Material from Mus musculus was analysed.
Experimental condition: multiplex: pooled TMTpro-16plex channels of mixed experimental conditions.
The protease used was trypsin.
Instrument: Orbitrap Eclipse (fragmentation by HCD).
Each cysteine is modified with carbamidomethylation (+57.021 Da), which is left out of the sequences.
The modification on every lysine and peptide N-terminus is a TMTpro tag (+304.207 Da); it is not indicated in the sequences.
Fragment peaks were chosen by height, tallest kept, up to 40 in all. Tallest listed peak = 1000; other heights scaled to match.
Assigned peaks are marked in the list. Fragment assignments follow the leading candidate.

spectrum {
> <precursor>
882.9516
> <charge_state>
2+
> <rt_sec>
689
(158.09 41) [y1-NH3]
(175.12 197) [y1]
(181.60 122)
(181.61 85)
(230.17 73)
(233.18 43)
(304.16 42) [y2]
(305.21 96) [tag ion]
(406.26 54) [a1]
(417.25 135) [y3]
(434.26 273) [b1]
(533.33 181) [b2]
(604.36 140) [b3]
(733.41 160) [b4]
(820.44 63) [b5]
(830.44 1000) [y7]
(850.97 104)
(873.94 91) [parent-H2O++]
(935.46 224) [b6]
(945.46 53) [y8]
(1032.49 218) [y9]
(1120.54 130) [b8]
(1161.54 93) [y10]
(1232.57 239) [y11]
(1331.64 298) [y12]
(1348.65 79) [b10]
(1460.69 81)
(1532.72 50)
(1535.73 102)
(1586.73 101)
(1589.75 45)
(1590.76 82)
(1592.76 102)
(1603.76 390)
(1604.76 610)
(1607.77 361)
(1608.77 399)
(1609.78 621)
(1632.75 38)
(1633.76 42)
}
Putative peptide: EVAESDGQVELER
Probability: 99%
Modifications: only the fixed ones
Molecular formula: C67[13C]7H122N18[15N]2O29
Monoisotopic mass: 1763.8862 Da
Mass error: +1.4 ppm
Cleavages seen: 10 of 12
Taxon: Mus musculus
Observed mass: 1763.889 Da
Specificity: one end was not made by the enzyme